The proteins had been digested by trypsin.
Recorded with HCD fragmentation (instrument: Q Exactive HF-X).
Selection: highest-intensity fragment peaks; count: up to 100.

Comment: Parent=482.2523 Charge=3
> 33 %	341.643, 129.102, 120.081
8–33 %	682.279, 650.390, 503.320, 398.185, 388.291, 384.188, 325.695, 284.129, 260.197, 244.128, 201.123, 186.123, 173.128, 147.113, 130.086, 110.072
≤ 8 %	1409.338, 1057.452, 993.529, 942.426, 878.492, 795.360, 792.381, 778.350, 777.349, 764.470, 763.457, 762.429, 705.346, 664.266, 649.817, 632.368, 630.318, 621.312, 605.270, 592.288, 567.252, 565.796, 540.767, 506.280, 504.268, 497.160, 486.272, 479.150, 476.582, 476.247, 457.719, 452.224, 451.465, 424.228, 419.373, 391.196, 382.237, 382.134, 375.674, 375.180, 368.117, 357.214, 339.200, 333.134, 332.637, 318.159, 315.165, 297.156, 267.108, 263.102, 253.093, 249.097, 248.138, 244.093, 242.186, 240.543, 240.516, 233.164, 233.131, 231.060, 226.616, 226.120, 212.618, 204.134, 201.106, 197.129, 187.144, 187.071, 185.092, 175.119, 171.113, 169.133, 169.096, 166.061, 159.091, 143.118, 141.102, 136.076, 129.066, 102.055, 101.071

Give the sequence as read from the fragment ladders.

Since the precursor at m/z 482.2523 has charge 3+, its neutral mass is 1443.735 Da.

Start at 19.018 (water plus a proton) and follow the y series from the C-terminus:
y1 147.113: +128.095 = K
y2 260.197: +113.084 = L/I
y3 388.291: +128.094 = K
y4 503.320: +115.029 = D
y5 650.390: +147.070 = F
y6 763.457: +113.067 = L/I
y7 878.492: +115.035 = D
y8 993.529: +115.037 = D
Between the last y ion and the whole peptide (MH+): 451.21 = a gap (residues unknown)

Series: b; read from: N-terminus; start: a proton (1.007):
b2 186.123: +185.116 = possibly G + K (order not shown)
b3 315.165: +129.042 = E
b4 452.224: +137.059 = H
b5 567.252: +115.028 = D
b6 682.279: +115.027 = D
b7 795.360: +113.081 = L/I
b8 942.426: +147.066 = F
b9 1057.452: +115.026 = D
Last b ion to MH+ minus water: 369.28 = a gap (residues unknown)

Partial sequence: [185.116 Da]EHDDLFDKLK. L = Leu or Ile.

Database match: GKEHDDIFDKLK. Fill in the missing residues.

The gap of 185.116 is GK, calculated 185.116.
Its calculated mass is 1443.736 Da, and the precursor gives 1443.735.

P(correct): 0.99
Matched peaks:
- y1 +K, 147.113
- y2 +L, 260.197
- y3 +K, 388.291
- y4 +D, 503.320
- y5 +F, 650.390
- y5^2+, 325.695
- y6 +I, 763.457
- y6^2+, 382.237
- y7 +D, 878.492
- y8 +D, 993.529
- y9^2+ +H, 565.796
- y10^2+ +E, 630.318
- b2 +GK, 186.123
- b3 +E, 315.165
- b4 +H, 452.224
- b4^2+, 226.616
- b5 +D, 567.252
- b5^2+, 284.129
- b6 +D, 682.279
- b6^2+, 341.643
- b7 +I, 795.360
- b7^2+, 398.185
- b8 +F, 942.426
- b9 +D, 1057.452
- b11^2+ +KL, 649.817
- y1-H2O, 129.102
- y1-NH3, 130.086
- y2-H2O, 242.186
- y5-H2O, 632.368
- y10-H2O^2+, 621.312
- b2-NH3, 169.096
- b3-H2O, 297.156
- b6-H2O, 664.266
- b6-H2O^2+, 332.637
- b6-NH3^2+, 333.134
- b7-H2O, 777.349
- a4, 424.228
- precursor-H2O^3+, 476.247
- precursor-NH3^3+, 476.582
- internal-DD, 231.060
- internal-DK, 244.128
- internal-EH-H2O, 249.097
- internal-HD, 253.093
- internal-FD, 263.102
- internal-EH, 267.108
- internal-DKL, 357.214
- internal-HDD, 368.117
- internal-EHD, 382.134
- internal-FDK, 391.196
- internal-EHDD, 497.160
- Imm-E, 102.055
- Imm-H, 110.072
- Imm-F, 120.081